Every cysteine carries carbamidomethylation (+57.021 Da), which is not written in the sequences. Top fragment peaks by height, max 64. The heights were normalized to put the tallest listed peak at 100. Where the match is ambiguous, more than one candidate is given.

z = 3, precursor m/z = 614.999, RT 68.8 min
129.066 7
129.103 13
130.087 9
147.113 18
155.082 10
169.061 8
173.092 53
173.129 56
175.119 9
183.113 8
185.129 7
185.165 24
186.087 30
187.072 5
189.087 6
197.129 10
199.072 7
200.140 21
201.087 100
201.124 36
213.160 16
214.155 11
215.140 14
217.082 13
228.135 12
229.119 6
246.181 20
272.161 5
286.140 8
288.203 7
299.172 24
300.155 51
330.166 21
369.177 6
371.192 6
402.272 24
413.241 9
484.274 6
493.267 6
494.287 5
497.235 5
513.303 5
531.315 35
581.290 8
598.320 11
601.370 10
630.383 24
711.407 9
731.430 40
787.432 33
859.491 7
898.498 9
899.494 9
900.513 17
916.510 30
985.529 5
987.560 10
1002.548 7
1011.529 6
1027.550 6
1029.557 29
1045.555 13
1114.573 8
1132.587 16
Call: AEVIANLSEGQTVEGVVK
Posterior probability: 0.99
Modifications: none; Chemical formula: C79H135N21O29; Calculated monoisotopic mass: 1841.9735 Da; Intensity explained: 74%; Bond coverage: 16 of 17; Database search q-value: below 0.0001; Source protein: 30S ribosomal protein S1 (Pden_3786, A1B8K8); Protein positions: 200-217; Species: Paracoccus denitrificans; Measured neutral mass: 1841.975 Da; Order not shown by the fragments: A1-E2
Fragment matches: 147.113 is y1, 246.181 is y2, 173.129 is y3++, 402.272 is y4, 531.315 is y5, 630.383 is y6, 731.430 is y7, 859.491 is y8, 916.510 is y9, 1045.555 is y10, 1132.587 is y11, 201.087 is b2, 300.155 is b3, 413.241 is b4, 484.274 is b5, 598.320 is b6, 711.407 is b7, 129.103 is y1-H2O, 130.087 is y1-NH3, 513.303 is y5-H2O, 898.498 is y9-H2O, 1027.550 is y10-H2O, 1114.573 is y11-H2O, 581.290 is b6-NH3, 173.092 is a2, 272.161 is a3, 169.061 is int EG-H2O, 185.129 is int IA, 185.165 is int VI-CO, 186.087 is int AN, 187.072 is int EG, 189.087 is int SE-CO, 199.072 is int SE-H2O, 200.140 is int NL-CO, 213.160 is int VI, 217.082 is int SE, 228.135 is int NL, 229.119 is int EV, 286.140 is int VEG, 299.172 is int IAN, 899.494 is y9-H2O 13C
Probable co-eluting peptide: TVEIGEAIEIR (2+), giving 175.119 is y1, 201.124 is b2, 288.203 is y2, 330.166 is b3, 601.370 is y5, 787.432 is y7, 900.513 is y8, 1029.557 is y9

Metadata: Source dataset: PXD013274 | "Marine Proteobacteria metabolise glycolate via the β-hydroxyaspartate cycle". The sample under study is from Paracoccus denitrificans PD1222. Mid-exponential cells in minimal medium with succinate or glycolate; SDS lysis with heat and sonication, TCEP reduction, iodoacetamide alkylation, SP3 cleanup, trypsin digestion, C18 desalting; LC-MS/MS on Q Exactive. Experimental condition: strain: PD1222; material: cells; time: mid-exponential phase; extract: SDS lysate, tryptic peptides (SP3). The digestion used trypsin. Instrument used: Q Exactive.